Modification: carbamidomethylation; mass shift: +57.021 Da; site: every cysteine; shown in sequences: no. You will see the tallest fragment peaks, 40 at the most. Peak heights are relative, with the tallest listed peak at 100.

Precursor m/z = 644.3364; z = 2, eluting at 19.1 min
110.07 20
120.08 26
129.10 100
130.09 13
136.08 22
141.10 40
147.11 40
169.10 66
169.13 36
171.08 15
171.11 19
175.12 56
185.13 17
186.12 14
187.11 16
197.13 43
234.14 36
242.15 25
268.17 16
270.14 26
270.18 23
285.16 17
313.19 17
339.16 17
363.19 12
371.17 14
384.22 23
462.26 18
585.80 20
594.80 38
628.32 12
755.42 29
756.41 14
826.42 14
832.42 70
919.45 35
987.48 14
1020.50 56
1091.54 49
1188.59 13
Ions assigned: 147.11 = y1, 234.14 = y2, 363.19 = y3, 462.26 = y4, 832.42 = y7, 919.45 = y8, 1020.50 = y9, 1091.54 = y10, 1188.59 = y11, 594.80 = y11^2, 197.13 = b2, 268.17 = b3, 129.10 = y1-H2O, 130.09 = y1-NH3, 585.80 = y11-H2O^2, 169.13 = a2, 141.10 = internal PA-CO, 169.10 = internal PA, 270.14 = internal PAT, 371.17 = internal PCI
Proposed peptide: VPATSPCIVESK
Posterior probability: 0.99
Elemental formula: C55H94N14O19S
Theoretical neutral mass: 1286.6540 Da
Measured neutral mass: 1286.658 Da
Order not shown by the fragments: P6-I8

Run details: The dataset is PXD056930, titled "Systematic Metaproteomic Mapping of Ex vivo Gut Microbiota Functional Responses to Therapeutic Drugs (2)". Sample details: organism: human gut metagenome; material: feces (ex vivo cultured gut microbiota). Proteolysis: trypsin. Instrument: Orbitrap Exploris 480, HCD.